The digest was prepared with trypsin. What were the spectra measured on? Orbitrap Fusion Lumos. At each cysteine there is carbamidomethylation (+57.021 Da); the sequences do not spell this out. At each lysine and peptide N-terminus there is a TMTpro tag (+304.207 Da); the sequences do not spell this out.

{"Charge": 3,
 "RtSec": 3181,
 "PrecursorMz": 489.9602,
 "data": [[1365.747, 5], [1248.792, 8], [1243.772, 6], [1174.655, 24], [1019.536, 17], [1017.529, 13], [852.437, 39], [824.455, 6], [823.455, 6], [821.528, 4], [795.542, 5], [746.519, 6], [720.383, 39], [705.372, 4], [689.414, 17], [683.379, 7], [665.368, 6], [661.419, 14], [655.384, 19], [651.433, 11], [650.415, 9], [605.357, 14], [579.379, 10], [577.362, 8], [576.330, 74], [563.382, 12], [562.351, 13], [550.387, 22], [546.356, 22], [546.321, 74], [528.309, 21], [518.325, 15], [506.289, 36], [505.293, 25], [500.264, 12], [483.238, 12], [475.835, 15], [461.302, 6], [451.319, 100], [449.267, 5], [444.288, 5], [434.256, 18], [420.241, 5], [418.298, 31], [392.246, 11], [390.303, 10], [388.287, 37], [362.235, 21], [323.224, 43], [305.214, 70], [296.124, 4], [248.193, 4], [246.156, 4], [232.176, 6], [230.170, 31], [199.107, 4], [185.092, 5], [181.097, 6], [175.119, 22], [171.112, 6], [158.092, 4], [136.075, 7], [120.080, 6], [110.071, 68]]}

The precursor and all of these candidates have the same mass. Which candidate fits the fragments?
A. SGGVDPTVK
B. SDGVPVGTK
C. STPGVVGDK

A. The b and y ion matches total 8 for A, 2 for B and 2 for C.

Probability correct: 99%
What each peak is: whole tag 305.214 | b1 392.246 | b2 449.267 | y1 451.319 | b3 506.289 | y2 550.387 | a4 577.362 | b4 605.357 | y3 651.433 | b5 720.383